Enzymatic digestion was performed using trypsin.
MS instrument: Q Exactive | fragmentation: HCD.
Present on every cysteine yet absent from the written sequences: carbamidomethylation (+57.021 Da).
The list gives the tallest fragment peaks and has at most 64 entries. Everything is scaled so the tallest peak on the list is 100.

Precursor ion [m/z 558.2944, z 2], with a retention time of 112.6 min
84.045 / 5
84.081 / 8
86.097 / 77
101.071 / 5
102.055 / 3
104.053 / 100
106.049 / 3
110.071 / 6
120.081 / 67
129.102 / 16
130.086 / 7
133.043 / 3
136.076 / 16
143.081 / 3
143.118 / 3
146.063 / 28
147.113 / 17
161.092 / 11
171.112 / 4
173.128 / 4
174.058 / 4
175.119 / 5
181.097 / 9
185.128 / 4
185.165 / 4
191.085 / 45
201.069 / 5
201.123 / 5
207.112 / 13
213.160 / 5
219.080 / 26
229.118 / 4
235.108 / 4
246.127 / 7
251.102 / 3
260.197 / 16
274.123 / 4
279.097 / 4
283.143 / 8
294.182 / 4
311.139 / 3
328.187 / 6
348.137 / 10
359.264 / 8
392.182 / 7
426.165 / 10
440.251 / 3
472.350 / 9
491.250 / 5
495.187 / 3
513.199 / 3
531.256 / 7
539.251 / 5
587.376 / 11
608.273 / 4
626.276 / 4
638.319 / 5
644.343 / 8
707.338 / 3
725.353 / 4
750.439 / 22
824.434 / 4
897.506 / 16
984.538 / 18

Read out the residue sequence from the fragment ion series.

In neutral form, the 2+ precursor at m/z 558.2944 has a mass of 1114.574 Da.

The y ladder begins at 19.018 (water plus a proton) and is read from the C-terminus:
y1 147.113: +128.095 = K
y2 260.197: +113.084 = L/I
y3 359.264: +99.067 = V
y4 472.350: +113.086 = L/I
y5 587.376: +115.026 = D
y6 750.439: +163.063 = Y
y7 897.506: +147.067 = F
y8 984.538: +87.032 = S
The last y ion falls 131.04 short of MH+, which corresponds to M

The peptide in the match is MSFYDLVIK, at 1114.573 Da by calculation. Note that the steps do not separate L from I.

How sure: firm
Fragment annotation:
147.113: y1
260.197: y2
359.264: y3
472.350: y4
587.376: y5
750.439: y6
897.506: y7
984.538: y8
219.080: b2
129.102: y1-H2O
130.086: y1-NH3
440.251: y7-H2O²⁺
201.069: b2-H2O
348.137: b3-H2O
191.085: a2
185.165: int. LV-CO
201.123: int. DL-CO
207.112: int. SF-CO
213.160: int. LV
229.118: int. DL
235.108: int. SF
251.102: int. YD-CO
279.097: int. YD
283.143: int. FY-CO
311.139: int. FY
328.187: int. DLV
392.182: int. YDL
426.165: int. FYD
491.250: int. YDLV
513.199: int. SFYD
539.251: int. FYDL
84.081: K-NH3 immonium
86.097: L/I immonium
104.053: M immonium
120.081: F immonium
136.076: Y immonium